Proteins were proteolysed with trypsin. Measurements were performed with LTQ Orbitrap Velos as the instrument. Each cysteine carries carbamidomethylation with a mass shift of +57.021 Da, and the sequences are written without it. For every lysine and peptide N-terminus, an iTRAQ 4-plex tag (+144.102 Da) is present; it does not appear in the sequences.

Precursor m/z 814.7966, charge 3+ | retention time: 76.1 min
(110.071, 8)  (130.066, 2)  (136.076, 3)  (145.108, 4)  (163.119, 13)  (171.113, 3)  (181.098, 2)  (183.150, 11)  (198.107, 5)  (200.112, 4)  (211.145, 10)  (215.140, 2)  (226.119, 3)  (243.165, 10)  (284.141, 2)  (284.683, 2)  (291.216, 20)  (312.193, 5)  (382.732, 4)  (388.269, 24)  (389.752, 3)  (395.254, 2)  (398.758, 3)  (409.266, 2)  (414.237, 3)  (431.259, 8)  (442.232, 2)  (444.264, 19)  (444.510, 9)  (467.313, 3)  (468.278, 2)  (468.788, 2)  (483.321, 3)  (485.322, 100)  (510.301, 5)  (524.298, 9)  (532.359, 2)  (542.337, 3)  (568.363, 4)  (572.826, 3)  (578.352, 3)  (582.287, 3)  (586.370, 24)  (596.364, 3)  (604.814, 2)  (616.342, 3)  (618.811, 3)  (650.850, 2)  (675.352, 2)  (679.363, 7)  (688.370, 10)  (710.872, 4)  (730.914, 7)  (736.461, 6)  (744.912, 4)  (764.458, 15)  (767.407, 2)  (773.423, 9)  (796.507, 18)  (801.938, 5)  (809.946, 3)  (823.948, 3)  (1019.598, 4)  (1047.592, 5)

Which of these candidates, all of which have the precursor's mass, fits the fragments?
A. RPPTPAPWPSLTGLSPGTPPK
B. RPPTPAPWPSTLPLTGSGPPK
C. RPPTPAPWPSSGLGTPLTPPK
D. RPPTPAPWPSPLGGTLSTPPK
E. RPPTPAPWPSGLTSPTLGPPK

Final answer: C, RPPTPAPWPSSGLGTPLTPPK. The number of matched b and y ions is 14 for A, 13 for B, 19 for C, 14 for D and 13 for E.

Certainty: 99%
Explained peaks:
291.216: y(1)
388.269: y(2)
485.322: y(3)
243.165: y(3)++
586.370: y(4)
796.507: y(6)
398.758: y(6)++
596.364: b(4)
764.458: b(6)
382.732: b(6)++
431.259: b(7)++
1047.592: b(8)
524.298: b(8)++
572.826: b(9)++
616.342: b(10)++
688.370: b(12)++
744.912: b(13)++
773.423: b(14)++
823.948: b(15)++
467.313: y(3)-H2O
568.363: y(4)-H2O
284.683: y(4)-H2O++
389.752: y(6)-H2O++
468.788: y(8)-H2O++
578.352: b(4)-H2O
650.850: b(11)-H2O++
679.363: b(12)-H2O++
736.461: a(6)
1019.598: a(8)
171.113: int(GL)
183.150: int(PL-CO)
211.145: int(PL)
215.140: int(LT)
284.141: int(PW)
312.193: int(TPL)
442.232: int(PSSGL)
145.108: tag ion